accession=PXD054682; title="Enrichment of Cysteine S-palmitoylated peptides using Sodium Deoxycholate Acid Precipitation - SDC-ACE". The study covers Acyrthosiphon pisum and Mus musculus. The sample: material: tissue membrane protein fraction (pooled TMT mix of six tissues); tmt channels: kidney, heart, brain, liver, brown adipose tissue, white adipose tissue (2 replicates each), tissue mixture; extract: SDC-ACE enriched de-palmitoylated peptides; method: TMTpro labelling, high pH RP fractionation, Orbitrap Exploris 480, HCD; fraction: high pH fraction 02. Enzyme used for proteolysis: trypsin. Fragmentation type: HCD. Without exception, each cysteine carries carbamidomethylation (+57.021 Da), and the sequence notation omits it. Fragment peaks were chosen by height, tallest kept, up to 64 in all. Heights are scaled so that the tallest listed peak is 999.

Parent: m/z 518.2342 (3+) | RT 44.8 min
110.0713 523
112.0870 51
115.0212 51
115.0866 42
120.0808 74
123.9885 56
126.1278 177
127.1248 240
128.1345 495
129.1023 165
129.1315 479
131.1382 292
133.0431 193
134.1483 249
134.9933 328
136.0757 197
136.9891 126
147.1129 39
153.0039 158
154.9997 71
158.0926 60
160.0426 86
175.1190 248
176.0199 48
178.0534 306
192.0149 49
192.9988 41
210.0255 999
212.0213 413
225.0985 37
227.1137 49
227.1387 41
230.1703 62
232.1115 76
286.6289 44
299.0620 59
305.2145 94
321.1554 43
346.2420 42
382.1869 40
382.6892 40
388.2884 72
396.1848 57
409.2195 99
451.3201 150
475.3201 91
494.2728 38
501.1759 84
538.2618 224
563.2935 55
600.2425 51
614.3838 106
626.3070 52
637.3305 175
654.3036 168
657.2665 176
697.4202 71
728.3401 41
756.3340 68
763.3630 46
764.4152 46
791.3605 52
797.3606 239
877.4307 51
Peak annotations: y1 = 175.1190; y3 = 409.2195; y4 = 538.2618; y5 = 637.3305; y6 = 797.3606; b2 = 225.0985; b4 = 501.1759; b5 = 600.2425; b6 = 657.2665; b7 = 756.3340; y1-NH3 = 158.0926; y2-NH3 = 321.1554; a7 = 728.3401; imm H = 110.0713; imm R-NH3 = 112.0870; imm C(cam) = 133.0431; imm Y = 136.0757
Leading candidate: HSM[Oxidation]EVGVCVEAYR (0.99)
Theoretical neutral mass: 1551.6810 Da
Mass error: -0.1 ppm
Intensity explained: 28%
Bonds covered: 9 of 12
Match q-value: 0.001
Source protein: Acyl-coenzyme A thioesterase 11 (Acot11, Q8VHQ9)
Protein's organism: Mus musculus
Measured neutral mass: 1551.681 Da